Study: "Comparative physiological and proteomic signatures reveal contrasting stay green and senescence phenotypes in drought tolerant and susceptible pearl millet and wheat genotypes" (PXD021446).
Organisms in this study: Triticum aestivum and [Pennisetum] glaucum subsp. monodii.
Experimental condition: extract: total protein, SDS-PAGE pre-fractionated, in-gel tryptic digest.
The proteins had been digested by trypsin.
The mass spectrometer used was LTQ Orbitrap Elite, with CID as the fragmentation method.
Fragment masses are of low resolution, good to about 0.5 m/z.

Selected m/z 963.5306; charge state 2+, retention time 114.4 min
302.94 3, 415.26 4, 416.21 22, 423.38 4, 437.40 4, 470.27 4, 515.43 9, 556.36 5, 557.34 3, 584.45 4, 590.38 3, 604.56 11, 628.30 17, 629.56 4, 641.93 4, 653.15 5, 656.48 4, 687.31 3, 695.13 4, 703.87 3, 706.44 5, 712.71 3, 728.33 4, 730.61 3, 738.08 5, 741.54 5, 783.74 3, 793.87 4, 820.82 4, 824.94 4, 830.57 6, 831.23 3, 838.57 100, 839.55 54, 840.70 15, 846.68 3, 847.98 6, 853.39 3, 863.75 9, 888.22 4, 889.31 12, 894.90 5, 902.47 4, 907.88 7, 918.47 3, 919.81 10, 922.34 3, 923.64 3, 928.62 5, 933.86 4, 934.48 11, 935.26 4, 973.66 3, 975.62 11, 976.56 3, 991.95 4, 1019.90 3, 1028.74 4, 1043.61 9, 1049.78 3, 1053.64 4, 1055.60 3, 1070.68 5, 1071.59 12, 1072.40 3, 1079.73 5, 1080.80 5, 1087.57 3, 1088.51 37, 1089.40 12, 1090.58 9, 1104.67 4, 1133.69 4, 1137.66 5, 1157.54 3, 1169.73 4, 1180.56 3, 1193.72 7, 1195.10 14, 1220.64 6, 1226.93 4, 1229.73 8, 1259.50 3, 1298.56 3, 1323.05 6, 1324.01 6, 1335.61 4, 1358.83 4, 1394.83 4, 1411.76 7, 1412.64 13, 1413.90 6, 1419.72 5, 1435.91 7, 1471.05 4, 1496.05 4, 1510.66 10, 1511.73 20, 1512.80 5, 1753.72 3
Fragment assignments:
mz,ion
416.21,y3 +LQR
515.43,y4 +V
628.30,y5 +L
741.54,y6 +L
838.57,y7 +P
1079.73,y9 +QL
1193.72,y10 +N
1435.91,y12 +LE
604.56,b5
975.62,b8 +ENQ
1088.51,b9 +L
1298.56,b11 +PL
1411.76,b12 +L
1510.66,b13 +V
934.48,y8-NH3
1071.59,b9-NH3
1394.83,b12-NH3
839.55,y7 13C
976.56,b8 13C
1072.40,b9-NH3 13C
1089.40,b9 13C
Proposed peptide: DMLMLENQLPLLVLQR
Probability correct: 99%
Modified residues: none; Chemical formula: C85H148N22O24S2; Precursor mass error: -0.6 ppm; Intensity explained: 47%; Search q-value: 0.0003; Measured neutral mass: 1925.047 Da; Residues whose order the peaks leave open: D1-M4, L14-R16